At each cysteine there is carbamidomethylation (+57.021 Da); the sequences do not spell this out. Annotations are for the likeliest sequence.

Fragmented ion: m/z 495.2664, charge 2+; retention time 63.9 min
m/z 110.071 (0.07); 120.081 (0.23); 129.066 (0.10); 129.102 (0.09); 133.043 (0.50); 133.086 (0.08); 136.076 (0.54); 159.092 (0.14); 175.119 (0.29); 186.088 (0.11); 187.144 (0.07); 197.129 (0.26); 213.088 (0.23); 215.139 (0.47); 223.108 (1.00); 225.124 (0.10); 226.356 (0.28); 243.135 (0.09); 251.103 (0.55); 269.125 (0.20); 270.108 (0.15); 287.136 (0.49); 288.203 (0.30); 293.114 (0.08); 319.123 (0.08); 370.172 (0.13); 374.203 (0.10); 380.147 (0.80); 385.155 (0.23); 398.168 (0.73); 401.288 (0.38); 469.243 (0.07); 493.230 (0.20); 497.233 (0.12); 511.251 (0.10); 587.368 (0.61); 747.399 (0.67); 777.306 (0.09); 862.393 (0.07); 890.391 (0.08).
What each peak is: y1 +R = 175.119, y2 +L = 288.203, y3 +L = 401.288, y4 +W = 587.368, y5 +C = 747.399, y5++ = 374.203, b2 +EL = 243.135, b2-H2O = 225.124, b3-H2O = 385.155, a2 = 215.139, C(cam) immonium = 133.043, W immonium = 159.092
Possible peptides:
1. ELCWLLR (confidence 99%)
Mods: only the fixed ones | Elemental formula: C45H72N12O11S | Cleavages seen: 5 of 6 | Residues whose order the peaks leave open: E1-L2

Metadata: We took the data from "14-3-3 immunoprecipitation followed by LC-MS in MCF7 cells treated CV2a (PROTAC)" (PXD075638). Source species: Homo sapiens. The study tests whether a molecular glue-based PROTAC (CV2a), linking a 14-3-3/ERα stabilizer to a VHL ligand, stabilizes the 14-3-3/ERα complex in cells. MCF7 cells were treated with vehicle (DMSO) or 10 µM CV2a for 6 or 24 h, and endogenous 14-3-3 was immunoprecipitated and its interactors were profiled by label-free LC-MS/MS. Recorded for this sample: strain: MCF7; material: cells; extract: pan-14-3-3 immunoprecipitation. The sample was digested using trypsin. Run on Orbitrap Exploris 480, fragmented with HCD.